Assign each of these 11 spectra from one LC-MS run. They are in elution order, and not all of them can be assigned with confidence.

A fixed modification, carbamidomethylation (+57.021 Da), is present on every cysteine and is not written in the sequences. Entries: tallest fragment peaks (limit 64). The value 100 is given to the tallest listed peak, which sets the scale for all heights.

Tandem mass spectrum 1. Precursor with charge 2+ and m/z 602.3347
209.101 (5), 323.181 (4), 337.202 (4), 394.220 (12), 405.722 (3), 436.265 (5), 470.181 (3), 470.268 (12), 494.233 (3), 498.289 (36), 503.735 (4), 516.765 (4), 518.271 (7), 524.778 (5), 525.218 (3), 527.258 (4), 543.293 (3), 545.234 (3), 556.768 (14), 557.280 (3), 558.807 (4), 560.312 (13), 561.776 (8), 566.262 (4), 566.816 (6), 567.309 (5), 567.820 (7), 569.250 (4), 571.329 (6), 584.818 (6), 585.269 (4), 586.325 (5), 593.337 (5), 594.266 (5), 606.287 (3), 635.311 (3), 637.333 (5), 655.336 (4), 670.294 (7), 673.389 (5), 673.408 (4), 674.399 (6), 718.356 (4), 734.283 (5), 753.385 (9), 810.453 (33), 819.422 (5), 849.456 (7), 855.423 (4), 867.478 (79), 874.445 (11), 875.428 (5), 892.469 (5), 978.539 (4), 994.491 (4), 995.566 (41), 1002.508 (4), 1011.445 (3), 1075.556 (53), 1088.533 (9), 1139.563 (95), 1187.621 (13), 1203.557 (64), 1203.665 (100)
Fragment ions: 560.312 y5 | 673.408 y6 +I | 810.453 y7 +H | 867.478 y8 +G | 995.566 y9 +K | 498.289 y9++ | 566.816 y10++ +H | 209.101 b2 +AH | 337.202 b3 +K | 394.220 b4 +G | 543.293 y5-NH3 | 849.456 y8-H2O | 978.539 y9-NH3 | 593.337 precursor-H2O++ | 1203.665 precursor | 323.181 int(HKG) | 436.265 int(KGHI)
Interpretation: AHKGHISNAIR
Confidence: 99%

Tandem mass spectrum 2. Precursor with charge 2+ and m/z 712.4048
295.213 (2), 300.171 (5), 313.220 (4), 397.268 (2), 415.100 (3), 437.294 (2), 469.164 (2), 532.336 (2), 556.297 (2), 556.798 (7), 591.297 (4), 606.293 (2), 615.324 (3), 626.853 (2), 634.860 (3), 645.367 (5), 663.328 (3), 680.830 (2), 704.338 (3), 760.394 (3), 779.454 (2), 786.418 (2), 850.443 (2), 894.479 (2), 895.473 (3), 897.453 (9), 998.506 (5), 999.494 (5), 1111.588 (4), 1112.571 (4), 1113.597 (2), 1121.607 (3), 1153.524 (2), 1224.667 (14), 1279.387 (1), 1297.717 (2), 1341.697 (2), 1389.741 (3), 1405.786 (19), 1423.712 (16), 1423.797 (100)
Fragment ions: 645.367 y5 | 760.394 y6 +D | 897.453 y7 +H | 998.506 y8 +T | 1111.588 y9 +L | 556.297 y9++ | 1224.667 y10 +L | 313.220 b3 +KAL | 779.454 b7 | 894.479 b8 +D | 295.213 b3-H2O | 1423.797 precursor
Interpretation: KALLTHDDVKQR
Confidence: 99%

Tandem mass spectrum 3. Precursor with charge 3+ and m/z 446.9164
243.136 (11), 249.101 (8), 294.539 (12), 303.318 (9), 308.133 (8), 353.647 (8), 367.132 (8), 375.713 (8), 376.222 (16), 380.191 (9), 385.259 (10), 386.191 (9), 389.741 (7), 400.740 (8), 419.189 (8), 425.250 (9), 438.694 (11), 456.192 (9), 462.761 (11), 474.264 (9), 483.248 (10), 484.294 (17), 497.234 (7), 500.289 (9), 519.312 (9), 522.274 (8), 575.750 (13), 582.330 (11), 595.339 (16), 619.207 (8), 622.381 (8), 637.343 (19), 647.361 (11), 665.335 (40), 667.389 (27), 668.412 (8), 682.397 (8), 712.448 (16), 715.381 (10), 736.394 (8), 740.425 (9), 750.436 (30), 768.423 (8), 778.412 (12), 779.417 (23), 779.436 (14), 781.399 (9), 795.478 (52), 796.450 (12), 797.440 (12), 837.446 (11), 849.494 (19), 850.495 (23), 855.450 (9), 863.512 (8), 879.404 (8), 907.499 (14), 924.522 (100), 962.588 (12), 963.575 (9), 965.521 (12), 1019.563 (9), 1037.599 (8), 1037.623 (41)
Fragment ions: 682.397 y5 | 795.478 y6 +I | 924.522 y7 +E | 462.761 y7++ | 1037.599 y8 +I | 519.312 y8++ | 907.499 y7-NH3 | 380.191 int(EHL)
Interpretation: SDVIEIREHLK
Confidence: 90%

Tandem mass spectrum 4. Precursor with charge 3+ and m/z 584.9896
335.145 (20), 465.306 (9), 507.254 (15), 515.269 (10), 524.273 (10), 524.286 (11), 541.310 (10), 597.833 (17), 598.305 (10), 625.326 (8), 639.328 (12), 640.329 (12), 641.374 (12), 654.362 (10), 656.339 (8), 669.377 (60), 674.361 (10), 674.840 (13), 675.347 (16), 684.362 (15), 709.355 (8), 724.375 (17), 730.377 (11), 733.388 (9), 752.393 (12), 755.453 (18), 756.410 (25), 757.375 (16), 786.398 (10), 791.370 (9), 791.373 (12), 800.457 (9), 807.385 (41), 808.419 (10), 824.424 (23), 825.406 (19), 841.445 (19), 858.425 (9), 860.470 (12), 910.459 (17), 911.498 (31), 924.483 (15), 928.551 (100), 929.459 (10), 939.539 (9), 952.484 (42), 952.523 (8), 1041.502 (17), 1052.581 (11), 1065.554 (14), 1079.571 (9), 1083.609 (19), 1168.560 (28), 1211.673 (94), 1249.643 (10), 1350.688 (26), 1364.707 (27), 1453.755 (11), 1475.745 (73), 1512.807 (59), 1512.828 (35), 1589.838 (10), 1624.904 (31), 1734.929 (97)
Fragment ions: 928.551 y8 | 1211.673 y11 +PAD | 756.410 y14++ +GDK | 1624.904 y15 +L | 825.406 b8 | 924.483 b9 +V | 598.305 b11++ +RD | 597.833 y11-NH3++ | 524.286 b5-H2O | 807.385 b8-H2O | 639.328 b12-NH3++ | 674.361 b13-H2O++ | 674.840 b13-NH3++ | 1475.745 b14-H2O | 1589.838 b15-NH3 | 675.347 b13-NH3++ isotope
Interpretation: QLGDKPADVRDVAQLK
Confidence: 90%

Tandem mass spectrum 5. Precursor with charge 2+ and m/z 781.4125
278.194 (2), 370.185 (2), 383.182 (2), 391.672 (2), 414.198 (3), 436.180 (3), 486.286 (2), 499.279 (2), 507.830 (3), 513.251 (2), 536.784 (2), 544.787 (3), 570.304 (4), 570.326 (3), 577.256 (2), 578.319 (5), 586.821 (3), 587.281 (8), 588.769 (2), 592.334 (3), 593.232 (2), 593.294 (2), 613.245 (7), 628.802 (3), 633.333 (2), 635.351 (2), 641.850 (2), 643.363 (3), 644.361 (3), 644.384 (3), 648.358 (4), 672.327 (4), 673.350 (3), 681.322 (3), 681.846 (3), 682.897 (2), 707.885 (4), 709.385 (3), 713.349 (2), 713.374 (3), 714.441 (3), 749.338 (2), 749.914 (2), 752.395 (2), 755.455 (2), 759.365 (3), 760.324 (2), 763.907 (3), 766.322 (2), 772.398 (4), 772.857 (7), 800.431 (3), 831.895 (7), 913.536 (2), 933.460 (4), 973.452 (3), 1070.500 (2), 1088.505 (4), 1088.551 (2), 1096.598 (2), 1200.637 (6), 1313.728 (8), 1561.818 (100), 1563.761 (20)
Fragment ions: 633.333 y6 | 486.286 b4 | 800.431 b7 +GEK | 1200.637 b11 | 1313.728 b12 +I | 707.885 b13++ +T | 648.358 b12-H2O++ | 772.398 precursor-H2O++ | 1561.818 precursor
Interpretation: RVVMGEKEGTLITE
Confidence: 90%

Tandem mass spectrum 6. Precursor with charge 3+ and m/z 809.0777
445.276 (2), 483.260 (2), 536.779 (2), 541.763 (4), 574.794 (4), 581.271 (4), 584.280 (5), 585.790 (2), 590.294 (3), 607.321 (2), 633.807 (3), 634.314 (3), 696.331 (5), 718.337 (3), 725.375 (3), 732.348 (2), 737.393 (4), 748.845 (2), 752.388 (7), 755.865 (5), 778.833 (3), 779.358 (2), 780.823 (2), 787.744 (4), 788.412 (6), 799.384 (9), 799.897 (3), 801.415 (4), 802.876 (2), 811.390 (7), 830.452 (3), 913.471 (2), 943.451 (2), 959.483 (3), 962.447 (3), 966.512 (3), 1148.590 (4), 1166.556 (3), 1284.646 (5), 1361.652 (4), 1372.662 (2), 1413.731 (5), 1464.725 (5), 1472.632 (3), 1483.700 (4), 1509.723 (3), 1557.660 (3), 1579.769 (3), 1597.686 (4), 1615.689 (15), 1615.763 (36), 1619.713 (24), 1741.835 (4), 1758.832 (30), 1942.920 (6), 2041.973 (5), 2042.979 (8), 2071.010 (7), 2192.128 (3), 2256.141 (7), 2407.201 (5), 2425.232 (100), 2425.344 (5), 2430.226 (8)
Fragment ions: 445.276 y4 | 483.260 y8++ | 1942.920 y16 | 2071.010 y17 +K | 752.388 y19+++ +AL | 830.452 b8 | 959.483 b9 +E | 725.375 y12-NH3++ | 584.280 b11-H2O++ | 2425.232 precursor
Interpretation: AVALKEAM(ox)EPEFKTYQQQVAK
Confidence: 90%

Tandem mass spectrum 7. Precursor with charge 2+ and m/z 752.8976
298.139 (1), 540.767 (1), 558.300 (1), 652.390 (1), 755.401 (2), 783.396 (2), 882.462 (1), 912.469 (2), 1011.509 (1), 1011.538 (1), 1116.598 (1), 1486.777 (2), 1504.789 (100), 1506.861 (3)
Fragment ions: 558.300 y9++ | 652.390 y5-NH3 | 912.469 y7-NH3 | 1011.538 y8-NH3 | 1504.789 precursor
Interpretation: FIESVMEPLRQR
Confidence: 60%

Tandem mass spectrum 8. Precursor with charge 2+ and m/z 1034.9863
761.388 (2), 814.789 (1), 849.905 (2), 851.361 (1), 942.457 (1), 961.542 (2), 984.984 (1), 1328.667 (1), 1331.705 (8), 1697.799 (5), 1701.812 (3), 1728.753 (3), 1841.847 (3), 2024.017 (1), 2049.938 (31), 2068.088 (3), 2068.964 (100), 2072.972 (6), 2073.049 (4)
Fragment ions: 1728.753 y15 | 1841.847 y16 +L | 761.388 b7 | 2068.964 precursor
Interpretation: QVLPAHDPDCFLCAGNVR
Confidence: 60%

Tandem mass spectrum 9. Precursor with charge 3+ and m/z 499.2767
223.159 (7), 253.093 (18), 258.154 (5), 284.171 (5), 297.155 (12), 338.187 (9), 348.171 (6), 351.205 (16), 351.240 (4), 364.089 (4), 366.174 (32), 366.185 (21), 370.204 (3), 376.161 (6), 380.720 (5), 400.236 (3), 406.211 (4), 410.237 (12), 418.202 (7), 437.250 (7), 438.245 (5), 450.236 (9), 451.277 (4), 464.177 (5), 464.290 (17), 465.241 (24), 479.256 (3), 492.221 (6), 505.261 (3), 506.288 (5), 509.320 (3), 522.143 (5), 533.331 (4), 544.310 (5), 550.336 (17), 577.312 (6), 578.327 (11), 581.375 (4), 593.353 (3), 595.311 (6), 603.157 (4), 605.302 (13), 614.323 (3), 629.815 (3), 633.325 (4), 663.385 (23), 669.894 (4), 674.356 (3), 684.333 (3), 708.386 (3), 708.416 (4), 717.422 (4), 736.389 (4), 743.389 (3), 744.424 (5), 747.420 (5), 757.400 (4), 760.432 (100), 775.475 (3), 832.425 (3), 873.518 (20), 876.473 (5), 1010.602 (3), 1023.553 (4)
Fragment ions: 351.205 y3 +GFK | 464.290 y4 +I | 663.385 y6 +AQ | 760.432 y7 +P | 380.720 y7++ | 873.518 y8 +I | 736.389 b7 | 605.302 b6-H2O | 297.155 int(PAQ) | 366.174 int(IDH) | 410.237 int(IPAQ)
Interpretation: GTVIDHIPAQIGFK
Confidence: 90%

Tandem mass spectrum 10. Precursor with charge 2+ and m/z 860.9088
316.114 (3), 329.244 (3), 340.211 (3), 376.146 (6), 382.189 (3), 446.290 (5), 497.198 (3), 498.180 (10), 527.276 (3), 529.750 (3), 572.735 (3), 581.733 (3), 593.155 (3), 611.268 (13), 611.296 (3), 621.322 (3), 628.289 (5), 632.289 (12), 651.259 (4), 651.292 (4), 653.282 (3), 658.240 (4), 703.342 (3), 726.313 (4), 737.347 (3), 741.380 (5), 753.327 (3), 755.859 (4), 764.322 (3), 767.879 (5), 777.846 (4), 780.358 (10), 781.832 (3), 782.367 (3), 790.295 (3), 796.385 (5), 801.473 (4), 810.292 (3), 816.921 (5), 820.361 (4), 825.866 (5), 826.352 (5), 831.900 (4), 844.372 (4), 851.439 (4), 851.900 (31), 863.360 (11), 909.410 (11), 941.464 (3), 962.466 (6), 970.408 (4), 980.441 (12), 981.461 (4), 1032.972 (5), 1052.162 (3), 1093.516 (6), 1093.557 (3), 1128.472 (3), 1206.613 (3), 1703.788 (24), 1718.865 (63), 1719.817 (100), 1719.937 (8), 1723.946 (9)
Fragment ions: 780.358 y7 | 909.410 y8 +E | 980.441 y9 +A | 1093.516 y10 +L | 1206.613 y11 +L | 628.289 b5 | 741.380 b6 +L | 941.464 b8 +AE | 497.198 b4-H2O | 498.180 b4-NH3 | 611.268 b5-NH3 | 851.900 precursor-H2O++
Interpretation: QQEELLAEFNASDAR
Confidence: 90%

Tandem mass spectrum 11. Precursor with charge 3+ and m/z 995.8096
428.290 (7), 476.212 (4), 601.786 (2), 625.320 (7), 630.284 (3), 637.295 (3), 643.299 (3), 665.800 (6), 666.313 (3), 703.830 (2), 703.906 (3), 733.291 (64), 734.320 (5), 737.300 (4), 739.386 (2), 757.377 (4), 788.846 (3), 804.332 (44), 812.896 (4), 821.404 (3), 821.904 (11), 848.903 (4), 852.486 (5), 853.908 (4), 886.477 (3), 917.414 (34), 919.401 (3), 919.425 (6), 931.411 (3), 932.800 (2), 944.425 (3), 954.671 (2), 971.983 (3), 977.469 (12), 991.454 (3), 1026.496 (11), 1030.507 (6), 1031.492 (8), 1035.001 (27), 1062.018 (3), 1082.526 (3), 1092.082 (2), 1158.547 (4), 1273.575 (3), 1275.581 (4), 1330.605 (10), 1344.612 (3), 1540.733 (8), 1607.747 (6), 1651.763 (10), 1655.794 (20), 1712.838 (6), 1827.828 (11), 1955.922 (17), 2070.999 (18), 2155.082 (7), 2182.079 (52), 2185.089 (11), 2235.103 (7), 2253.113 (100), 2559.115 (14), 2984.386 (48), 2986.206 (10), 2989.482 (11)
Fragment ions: 476.212 y4 | 733.291 y6 +PC | 804.332 y7 +A | 917.414 y8 +L | 1030.507 y9 +L | 1158.547 y10 +Q | 1273.575 y11 +D | 637.295 y11++ | 1344.612 y12 +A | 1655.794 y15 +PIT | 630.284 b10++ | 1330.605 b11 +A | 665.800 b11++ | 1540.733 b13 +PI | 821.404 b14++ +T | 1712.838 b15 +A | 1827.828 b16 +D | 1955.922 b17 +Q | 1035.001 b18++ +L | 2182.079 b19 +L | 2253.113 b20 +A | 812.896 b14-NH3++ | 1026.496 b18-NH3++ | 1082.526 b19-H2O++ | 2235.103 b20-H2O
Interpretation: NQLEVM(ox)REQDAPITADQLLAPCDGER
Confidence: 90%
Probable co-eluting peptide: GANFDKYAGQDIVSNASCTTNCLAPLAK (3+), giving 886.477 y8 | 1607.747 y15 | 1651.763 b16 | 2559.115 b24

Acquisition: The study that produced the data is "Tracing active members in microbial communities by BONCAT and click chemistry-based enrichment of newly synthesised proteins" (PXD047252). The study's record names Saccharomyces cerevisiae and Escherichia coli str. K-12 substr. W3110. The study develops a workflow to enrich newly synthesised proteins labelled by BONCAT (azidohomoalanine) using click chemistry and streptavidin affinity capture for metaproteomics. It was tested on a mixture of AHA-labelled E. coli shifted from glucose to lactose and unlabelled yeast. It was then applied to a laboratory biogas reactor community shifted from glucose to ethanol. Conditions of this sample: extract: newly synthesised protein eluate (amino acid-blocked streptavidin beads). The enzyme used for digestion was trypsin. Run on Bruker Daltonics timsTOF series.